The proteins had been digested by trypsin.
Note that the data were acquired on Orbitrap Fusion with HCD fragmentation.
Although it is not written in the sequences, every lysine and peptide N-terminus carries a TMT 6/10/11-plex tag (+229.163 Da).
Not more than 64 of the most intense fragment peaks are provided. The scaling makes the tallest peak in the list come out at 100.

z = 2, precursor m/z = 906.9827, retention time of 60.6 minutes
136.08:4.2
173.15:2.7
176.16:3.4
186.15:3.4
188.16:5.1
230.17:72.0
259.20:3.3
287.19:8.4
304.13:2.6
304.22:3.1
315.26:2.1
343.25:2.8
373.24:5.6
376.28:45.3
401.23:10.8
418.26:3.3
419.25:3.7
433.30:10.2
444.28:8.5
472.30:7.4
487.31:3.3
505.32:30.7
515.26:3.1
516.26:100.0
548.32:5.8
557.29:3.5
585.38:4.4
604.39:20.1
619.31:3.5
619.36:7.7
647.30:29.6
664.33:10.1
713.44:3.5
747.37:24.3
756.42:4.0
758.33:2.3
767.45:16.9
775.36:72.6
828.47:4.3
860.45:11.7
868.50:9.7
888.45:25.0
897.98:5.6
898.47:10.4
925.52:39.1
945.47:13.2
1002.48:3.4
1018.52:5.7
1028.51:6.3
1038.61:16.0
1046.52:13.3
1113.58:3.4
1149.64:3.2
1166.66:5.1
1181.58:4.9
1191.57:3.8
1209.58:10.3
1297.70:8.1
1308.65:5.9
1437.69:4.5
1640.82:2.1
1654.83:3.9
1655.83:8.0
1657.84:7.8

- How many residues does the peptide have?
  It contains 12 residues.

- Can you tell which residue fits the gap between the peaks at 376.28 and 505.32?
  The observed gap, 129.04, agrees with the residue mass of glutamate (E), 129.04.

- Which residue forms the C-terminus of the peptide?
  Lysine, symbol K.

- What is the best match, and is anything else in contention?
  GNDMQIGTYVEK, very strong

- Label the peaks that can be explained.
  136.08 (imm. Y); 230.17 (cleaved tag); 259.20 (a1); 287.19 (b1); 373.24 (a2); 376.28 (y1); 401.23 (b2); 487.31 (y2-H2O); 505.32 (y2); 516.26 (b3); 604.39 (y3); 619.31 (a4); 647.30 (b4); 747.37 (a5); 758.33 (b5-NH3); 767.45 (y4); 775.36 (b5); 860.45 (a6); 868.50 (y5); 888.45 (b6); 897.98 (precursor-H2O²⁺); 898.47 (precursor-NH3²⁺); 925.52 (y6); 945.47 (b7); 1018.52 (a8); 1028.51 (b8-H2O); 1038.61 (y7); 1046.52 (b8); 1149.64 (y8-NH3); 1166.66 (y8); 1181.58 (a9); 1191.57 (b9-H2O); 1209.58 (b9); 1297.70 (y9); 1308.65 (b10); 1437.69 (b11)

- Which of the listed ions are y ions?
  y1, y2, y3, y4, y5, y6, y7, y8 and y9.

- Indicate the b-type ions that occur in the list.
  b1, b2, b3, b4, b5, b6, b7, b8, b9, b10 and b11.